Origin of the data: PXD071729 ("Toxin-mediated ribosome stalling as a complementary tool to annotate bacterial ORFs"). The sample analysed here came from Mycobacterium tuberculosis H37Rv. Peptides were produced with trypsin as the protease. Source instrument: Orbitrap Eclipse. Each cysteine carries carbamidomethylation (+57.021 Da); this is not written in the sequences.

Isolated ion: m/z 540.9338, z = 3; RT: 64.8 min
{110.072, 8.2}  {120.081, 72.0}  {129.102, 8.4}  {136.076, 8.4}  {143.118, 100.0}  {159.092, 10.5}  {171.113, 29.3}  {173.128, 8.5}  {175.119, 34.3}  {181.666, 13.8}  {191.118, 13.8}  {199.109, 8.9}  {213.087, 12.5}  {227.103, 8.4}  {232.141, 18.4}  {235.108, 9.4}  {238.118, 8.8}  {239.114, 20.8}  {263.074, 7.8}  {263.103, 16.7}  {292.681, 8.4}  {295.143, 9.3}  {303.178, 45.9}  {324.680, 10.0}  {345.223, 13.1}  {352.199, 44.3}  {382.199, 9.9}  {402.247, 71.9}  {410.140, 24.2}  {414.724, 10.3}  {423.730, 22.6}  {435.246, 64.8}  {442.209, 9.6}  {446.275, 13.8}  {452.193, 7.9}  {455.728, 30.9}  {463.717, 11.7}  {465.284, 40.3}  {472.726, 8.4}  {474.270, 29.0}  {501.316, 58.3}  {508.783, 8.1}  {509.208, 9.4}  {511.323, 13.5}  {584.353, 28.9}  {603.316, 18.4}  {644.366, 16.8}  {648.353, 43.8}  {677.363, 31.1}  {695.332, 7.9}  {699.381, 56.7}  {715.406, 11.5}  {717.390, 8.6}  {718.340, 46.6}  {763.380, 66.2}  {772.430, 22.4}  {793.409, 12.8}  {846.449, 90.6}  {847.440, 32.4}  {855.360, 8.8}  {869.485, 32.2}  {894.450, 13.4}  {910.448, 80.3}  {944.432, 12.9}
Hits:
1. THLLPDPEDEEAVR (99%)
Mods: none | Calculated mass: 1619.7791 Da | Precursor mass error: +0.3 ppm | Explained intensity: 19% | Bond coverage: 9 of 13 | Protein match: Bifunctional glutamine synthetase adenylyltransferase/adenylyl-removing enzyme (glnE, P9WN27) | Position in protein: 431-444 | Neutral mass: 1619.780 Da
Fragment matches:
- 718.34: y6
- 352.20: b3
- 465.28: b4
- 175.12: y1
- 677.36: b6
- 474.27: y4
- 239.11: b2
- 603.32: y5
- 345.22: y3
- 944.43: y8
- 463.72: y8-H2O²⁺
- 472.73: y8²⁺
- 110.07: Imm-H
Looks chimeric with: AVFDM(ox)VVAGR (2+, m/z 540.78): b2 171.11, y2 232.14, y3 303.18, y4 402.25, y5 501.32, y6 648.35, y7 763.38, y8 910.45